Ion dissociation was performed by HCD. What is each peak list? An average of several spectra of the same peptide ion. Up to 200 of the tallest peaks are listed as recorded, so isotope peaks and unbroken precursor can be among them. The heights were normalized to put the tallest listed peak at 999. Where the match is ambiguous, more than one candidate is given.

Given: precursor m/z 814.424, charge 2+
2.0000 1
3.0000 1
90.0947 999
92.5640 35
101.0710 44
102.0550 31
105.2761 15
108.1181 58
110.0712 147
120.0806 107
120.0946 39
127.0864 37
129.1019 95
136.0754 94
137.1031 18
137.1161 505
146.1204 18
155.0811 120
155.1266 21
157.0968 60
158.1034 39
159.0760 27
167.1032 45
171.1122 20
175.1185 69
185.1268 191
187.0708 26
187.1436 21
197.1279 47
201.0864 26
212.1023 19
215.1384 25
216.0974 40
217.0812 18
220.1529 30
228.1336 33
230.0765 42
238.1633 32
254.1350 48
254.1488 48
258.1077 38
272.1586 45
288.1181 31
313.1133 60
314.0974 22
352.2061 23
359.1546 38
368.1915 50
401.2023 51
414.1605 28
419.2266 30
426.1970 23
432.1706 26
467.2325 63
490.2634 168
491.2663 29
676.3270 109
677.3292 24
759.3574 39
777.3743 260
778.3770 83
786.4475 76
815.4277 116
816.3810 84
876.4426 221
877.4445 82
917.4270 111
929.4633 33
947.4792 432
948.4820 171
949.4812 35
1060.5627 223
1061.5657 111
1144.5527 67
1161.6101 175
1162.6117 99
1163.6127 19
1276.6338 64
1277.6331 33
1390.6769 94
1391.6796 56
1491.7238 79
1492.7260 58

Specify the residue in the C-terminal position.
R, that is, arginine.

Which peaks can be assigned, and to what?
y1 +R(+10.01) at 185.1268, y2 +S at 272.1586, y3 +F at 419.2266, y4 +A at 490.2634, y6 +GE at 676.3270, y7 +T at 777.3743, y8 +V at 876.4426, y9 +A at 947.4792, y10 +L at 1060.5627, y11 +T at 1161.6101, y12 +D at 1276.6338, y13 +N at 1390.6769, y14 +T at 1491.7238, b2 +K(+8.01)T at 238.1633, b3 +N at 352.2061, b4 +D at 467.2325, y2-H2O at 254.1488, y7-H2O at 759.3574, y9-H2O at 929.4633, b2-H2O at 220.1529, b7-NH3^2+ at 368.1915, int(TG) at 159.0760, int(AV) at 171.1122, int(GE) at 187.0708, int(TL-CO) at 187.1436, int(TL-H2O) at 197.1279, int(EA) at 201.0864, int(TL) at 215.1384, int(TN) at 216.0974, int(DT) at 217.0812, int(ND) at 230.0765, int(GEA) at 258.1077, int(TGE) at 288.1181, int(TGEA) at 359.1546, int(DTLA) at 401.2023, int(TNDT) at 432.1706, E immonium at 102.0550, F immonium at 120.0806, y4 isotope at 491.2663, y6 isotope at 677.3292, y7 isotope at 778.3770, y8 isotope at 877.4445, y9 isotope at 948.4820, y9 2nd isotope at 949.4812, y10 isotope at 1061.5657, y11 isotope at 1162.6117, y11 2nd isotope at 1163.6127, y12 isotope at 1277.6331, y13 isotope at 1391.6796, y14 isotope at 1492.7260

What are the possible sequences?
K(+8.01)TNDTLAVTGEAFSR(+10.01)
Confidence: 99%

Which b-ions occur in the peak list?
b2, b3 and b4.

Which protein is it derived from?
L-cystine-binding protein TcyJ (tcyJ, P0AEM9), residues 207 to 221.

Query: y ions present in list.
y1, y2, y3, y4, y6, y7, y8, y9, y10, y11, y12, y13 and y14.

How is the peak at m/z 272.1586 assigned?
The signal at m/z 272.1586 is annotated y2: the last 2 residues (SR), charge 1+.